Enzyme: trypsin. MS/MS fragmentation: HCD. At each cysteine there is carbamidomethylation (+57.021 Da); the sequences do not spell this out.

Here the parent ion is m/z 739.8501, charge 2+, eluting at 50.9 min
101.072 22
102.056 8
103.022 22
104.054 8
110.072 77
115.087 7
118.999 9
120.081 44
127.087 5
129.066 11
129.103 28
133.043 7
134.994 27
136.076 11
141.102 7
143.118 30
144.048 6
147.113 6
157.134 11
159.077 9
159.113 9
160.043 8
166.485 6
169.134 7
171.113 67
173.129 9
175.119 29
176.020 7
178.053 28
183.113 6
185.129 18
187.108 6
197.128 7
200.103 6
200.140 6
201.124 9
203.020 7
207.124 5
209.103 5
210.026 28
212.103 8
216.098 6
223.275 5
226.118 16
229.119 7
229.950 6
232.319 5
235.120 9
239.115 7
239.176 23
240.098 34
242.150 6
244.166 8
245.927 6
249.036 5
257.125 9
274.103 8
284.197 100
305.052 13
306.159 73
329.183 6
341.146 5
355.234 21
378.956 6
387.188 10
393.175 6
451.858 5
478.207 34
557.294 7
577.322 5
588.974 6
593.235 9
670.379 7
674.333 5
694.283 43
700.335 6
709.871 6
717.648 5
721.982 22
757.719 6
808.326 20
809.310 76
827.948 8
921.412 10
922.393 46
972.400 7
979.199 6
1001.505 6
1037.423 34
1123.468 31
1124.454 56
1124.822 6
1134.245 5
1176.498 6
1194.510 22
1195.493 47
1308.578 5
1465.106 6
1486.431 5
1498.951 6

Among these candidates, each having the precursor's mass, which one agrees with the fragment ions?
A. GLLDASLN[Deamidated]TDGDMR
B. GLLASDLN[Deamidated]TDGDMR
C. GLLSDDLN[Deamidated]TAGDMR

The answer is B. The matched b and y ions number 13 for A, 16 for B and 7 for C.

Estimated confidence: very likely, 90%
Fragment matches: 175.119 (y1+ +R), 306.159 (y2+ +M), 478.207 (y4+ +GD), 593.235 (y5+ +D), 694.283 (y6+ +T), 809.310 (y7+ +N[Deamidated]), 922.393 (y8+ +L), 1037.423 (y9+ +D), 1124.454 (y10+ +S), 1195.493 (y11+ +A), 1308.578 (y12+ +L), 171.113 (b2+ +GL), 284.197 (b3+ +L), 355.234 (b4+ +A), 557.294 (b6+ +SD), 670.379 (b7+ +L), 143.118 (a2+), 157.134 (internal-LA-CO), 159.077 (internal-AS), 185.129 (internal-LA), 201.124 (internal-DL-CO), 229.119 (internal-DL), 274.103 (internal-ASD), 387.188 (internal-LASD), 104.054 (imm M)